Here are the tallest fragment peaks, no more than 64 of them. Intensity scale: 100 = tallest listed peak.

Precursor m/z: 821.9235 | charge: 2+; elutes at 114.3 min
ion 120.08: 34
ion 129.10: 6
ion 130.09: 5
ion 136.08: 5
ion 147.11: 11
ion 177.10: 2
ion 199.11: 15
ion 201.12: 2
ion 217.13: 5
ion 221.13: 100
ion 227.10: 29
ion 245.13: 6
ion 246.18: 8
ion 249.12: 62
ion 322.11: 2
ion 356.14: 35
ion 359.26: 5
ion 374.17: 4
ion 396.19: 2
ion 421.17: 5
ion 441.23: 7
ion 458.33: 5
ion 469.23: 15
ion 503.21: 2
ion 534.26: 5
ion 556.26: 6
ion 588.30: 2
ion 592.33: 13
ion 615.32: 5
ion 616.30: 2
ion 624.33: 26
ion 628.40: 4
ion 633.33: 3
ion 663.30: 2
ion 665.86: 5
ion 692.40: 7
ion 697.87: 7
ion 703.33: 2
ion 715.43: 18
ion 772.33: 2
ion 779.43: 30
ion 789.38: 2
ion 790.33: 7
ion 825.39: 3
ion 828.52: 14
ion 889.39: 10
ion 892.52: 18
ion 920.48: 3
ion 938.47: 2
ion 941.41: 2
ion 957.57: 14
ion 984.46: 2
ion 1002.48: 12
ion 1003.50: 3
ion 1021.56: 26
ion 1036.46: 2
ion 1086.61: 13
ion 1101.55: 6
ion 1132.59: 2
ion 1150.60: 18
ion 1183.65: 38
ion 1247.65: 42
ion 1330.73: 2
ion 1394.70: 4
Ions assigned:
147.11  y1
246.18  y2
359.26  y3
458.33  y4
692.40  y6
779.43  y7
892.52  y8
1021.56  y9
1150.60  y10
1247.65  y11
624.33  y11 2+
697.87  y12 2+
249.12  b2
396.19  b3
129.10  y1-H2O
130.09  y1-NH3
715.43  y7-CH4SO
828.52  y8-CH4SO
957.57  y9-CH4SO
1132.59  y10-H2O
1183.65  y11-CH4SO
592.33  y11-CH4SO 2+
615.32  y11-H2O 2+
1330.73  y12-CH4SO
665.86  y12-CH4SO 2+
221.13  a2
199.11  internal-PE-CO
201.12  internal-IS
217.13  internal-FP-CO
227.10  internal-PE
245.13  internal-FP
322.11  internal-SSM(+15.99)
356.14  internal-PEE
374.17  internal-FPE
421.17  internal-SSM(+15.99)V
469.23  internal-PEEI
503.21  internal-FPEE
556.26  internal-PEEIS
120.08  imm. F
Assignment: TFFPEEISSM(+15.99)VLVK
Probability correct: 99%
Could also be: none found
Elemental formula: C76H119N15O23S
Intensity explained: 86%
Cleavages seen: 11 of 13
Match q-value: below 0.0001
Residues the ladder does not order: T1-F2, S9-M10

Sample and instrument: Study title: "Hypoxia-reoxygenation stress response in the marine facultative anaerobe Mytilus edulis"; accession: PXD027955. Sample organism: Mytilus edulis. Recorded for this sample: material: digestive gland mitochondria; extract: phosphoprotein enrichment; treatment: hypoxia-reoxygenation (10 min anoxia, 15 min reoxygenation). Proteolysis: trypsin. Acquisition was done on Q Exactive.